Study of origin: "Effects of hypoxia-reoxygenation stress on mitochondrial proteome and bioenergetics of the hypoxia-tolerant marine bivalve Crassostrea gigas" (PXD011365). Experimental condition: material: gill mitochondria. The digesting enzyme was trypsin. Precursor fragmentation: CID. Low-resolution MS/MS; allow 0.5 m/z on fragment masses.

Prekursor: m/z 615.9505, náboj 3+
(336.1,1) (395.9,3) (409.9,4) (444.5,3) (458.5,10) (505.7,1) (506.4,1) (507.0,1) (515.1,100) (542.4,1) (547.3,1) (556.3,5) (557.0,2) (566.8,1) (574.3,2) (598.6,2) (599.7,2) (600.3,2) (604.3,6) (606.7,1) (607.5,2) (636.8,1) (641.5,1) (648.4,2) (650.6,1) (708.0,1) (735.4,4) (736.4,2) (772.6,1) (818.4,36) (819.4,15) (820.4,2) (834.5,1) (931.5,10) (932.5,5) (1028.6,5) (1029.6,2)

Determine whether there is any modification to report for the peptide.
The answer is no.

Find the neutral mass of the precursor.
It is 1844.830 Da, since (m/z − 1.00728) × 3 gives that value.

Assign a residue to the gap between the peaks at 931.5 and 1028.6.
Gap 97.1: proline (P), residue mass 97.1.

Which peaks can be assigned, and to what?
735.4 y6; 931.5 y8 +PV; 1028.6 y9 +P; 515.1 y9++; 818.4 b7; 409.9 b7++; 458.5 b8++ +P; 736.4 y6 M+1; 819.4 b7 M+1; 932.5 y8 M+1; 1029.6 y9 M+1

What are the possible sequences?
SHEGYPFPPVSTDEQR
Confidence: 99%

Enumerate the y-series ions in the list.
y6, y8 and y9.